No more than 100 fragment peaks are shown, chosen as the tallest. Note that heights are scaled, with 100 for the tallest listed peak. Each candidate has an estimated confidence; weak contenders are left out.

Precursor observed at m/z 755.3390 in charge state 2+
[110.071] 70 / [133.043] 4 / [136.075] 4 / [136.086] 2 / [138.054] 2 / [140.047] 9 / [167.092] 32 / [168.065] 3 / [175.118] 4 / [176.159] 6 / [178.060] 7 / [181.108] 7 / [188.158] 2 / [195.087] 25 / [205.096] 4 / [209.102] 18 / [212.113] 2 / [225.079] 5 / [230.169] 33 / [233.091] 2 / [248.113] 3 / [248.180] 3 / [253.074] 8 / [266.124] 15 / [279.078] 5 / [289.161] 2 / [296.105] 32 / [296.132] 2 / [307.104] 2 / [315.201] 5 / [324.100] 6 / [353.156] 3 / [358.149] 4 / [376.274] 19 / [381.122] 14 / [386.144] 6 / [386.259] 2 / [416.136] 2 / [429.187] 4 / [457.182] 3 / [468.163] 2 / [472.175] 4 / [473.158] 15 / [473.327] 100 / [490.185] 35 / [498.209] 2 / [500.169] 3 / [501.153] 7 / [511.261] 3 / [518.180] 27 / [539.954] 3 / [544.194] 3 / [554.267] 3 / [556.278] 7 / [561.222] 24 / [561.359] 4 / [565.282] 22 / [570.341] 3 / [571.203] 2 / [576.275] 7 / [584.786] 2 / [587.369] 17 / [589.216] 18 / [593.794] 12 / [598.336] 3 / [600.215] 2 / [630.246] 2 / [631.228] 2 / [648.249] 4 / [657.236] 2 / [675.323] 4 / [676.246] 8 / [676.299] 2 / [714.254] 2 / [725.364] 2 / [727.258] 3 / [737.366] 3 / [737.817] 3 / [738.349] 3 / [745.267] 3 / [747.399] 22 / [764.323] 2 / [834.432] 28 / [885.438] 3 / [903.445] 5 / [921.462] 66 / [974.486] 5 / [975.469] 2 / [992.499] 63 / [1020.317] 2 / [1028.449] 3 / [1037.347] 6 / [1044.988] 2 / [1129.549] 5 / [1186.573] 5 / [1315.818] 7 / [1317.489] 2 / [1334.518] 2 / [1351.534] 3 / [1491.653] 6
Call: C[Carbamidomethyl]YGHASSC[Carbamidomethyl]NPK[TMT6plex] 99%
Elemental formula: C59[13C]4H97N18[15N]O20S2
Calculated monoisotopic mass: 1508.6703 Da
Intensity explained: 80%
Cleavages seen: 10 of 10
Source protein: Laminin subunit beta-1 (NEMVEDRAFT_v1g187372, A7S9X8)
Position in protein: 852-862
Taxon: Nematostella vectensis
Precursor neutral mass: 1508.663 Da
Order not shown by the fragments: none
Assigned peaks: 473.327 -> y2 | 110.071 -> imm(H) | 921.462 -> y6 | 992.499 -> y7 | 490.185 -> a4 | 230.169 -> intact tag | 167.092 -> int(GH-CO) | 296.105 -> a2 | 834.432 -> y5 | 518.180 -> b4 | 195.087 -> int(GH) | 561.222 -> a5 | 747.399 -> y4 | 565.282 -> y8²⁺ | 376.274 -> y1 | 209.102 -> int(HA) | 589.216 -> b5 | 587.369 -> y3 | 266.124 -> int(GHA) | 381.122 -> b3 | 593.794 -> y9²⁺ | 676.246 -> b6 | 556.278 -> y8-H2O²⁺ | 181.108 -> int(HA-CO) | 324.100 -> b2 | 1037.347 -> b9 | 974.486 -> y7-H2O | 903.445 -> y6-H2O | 1186.573 -> y9 | 1129.549 -> y8 | 675.323 -> y10²⁺ | 429.187 -> int(YGHA) | 358.149 -> int(YGH) | 133.043 -> a1 | 136.075 -> imm(Y) | 648.249 -> a6 | 745.267 -> b7-H2O | 353.156 -> int(GHAS) | 500.169 -> b4-H2O | 570.341 -> y3-NH3 | 571.203 -> b5-H2O | 584.786 -> y9-H2O²⁺ | 296.132 -> int(HAS) | 1020.317 -> b9-NH3 | 975.469 -> y7-NH3

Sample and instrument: The sample was sourced from Nematostella vectensis. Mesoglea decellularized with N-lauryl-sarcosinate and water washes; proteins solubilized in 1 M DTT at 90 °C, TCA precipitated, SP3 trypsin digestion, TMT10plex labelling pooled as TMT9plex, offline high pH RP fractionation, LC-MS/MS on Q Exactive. Sample details: material: decellularized mesoglea (extracellular matrix). Proteins were subjected to digestion with trypsin. Instrument: Q Exactive.